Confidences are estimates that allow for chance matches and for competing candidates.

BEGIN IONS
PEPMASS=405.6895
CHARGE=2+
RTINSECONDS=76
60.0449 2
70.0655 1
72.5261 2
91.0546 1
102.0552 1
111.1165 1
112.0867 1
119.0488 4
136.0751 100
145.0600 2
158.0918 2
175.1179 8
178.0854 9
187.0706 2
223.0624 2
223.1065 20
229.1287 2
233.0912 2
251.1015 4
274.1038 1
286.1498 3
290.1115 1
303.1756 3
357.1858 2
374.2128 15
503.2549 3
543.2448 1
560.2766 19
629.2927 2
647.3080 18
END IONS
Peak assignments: 175.1179 is y1, 303.1756 is y3, 374.2128 is y4, 503.2549 is y5, 560.2766 is y6, 647.3080 is y7, 251.1015 is b2, 158.0918 is y1-NH3, 229.1287 is y2-NH3, 286.1498 is y3-NH3, 357.1858 is y4-NH3, 543.2448 is y6-NH3, 629.2927 is y7-H2O, 233.0912 is b2-H2O, 290.1115 is b3-H2O, 223.1065 is a2, 145.0600 is int. SG, 187.0706 is int. GE, 274.1038 is int. SGE, 60.0449 is immonium S, 102.0552 is immonium E, 112.0867 is immonium R-NH3, 136.0751 is immonium Y
Peptide: YSGEAGAR 99%
Modified residues: none
Formula: C33H51N11O13
Bonds covered: 6 of 7
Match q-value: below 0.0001
Measured neutral mass: 809.364 Da
Residues whose order the peaks leave open: G6-A7

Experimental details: Source organism: Nitrospira moscoviensis. The sample: run type: fraction series; strain: M-1; genome: NZ_CP011801.1; material: cells; medium: NOB mineral salts medium with nitrite; setting: membrane bioreactor, steady state; extract: soluble protein fraction, high pH reversed-phase fractionated; fraction: high pH fraction 8. The protease here was trypsin. Measured on Q Exactive.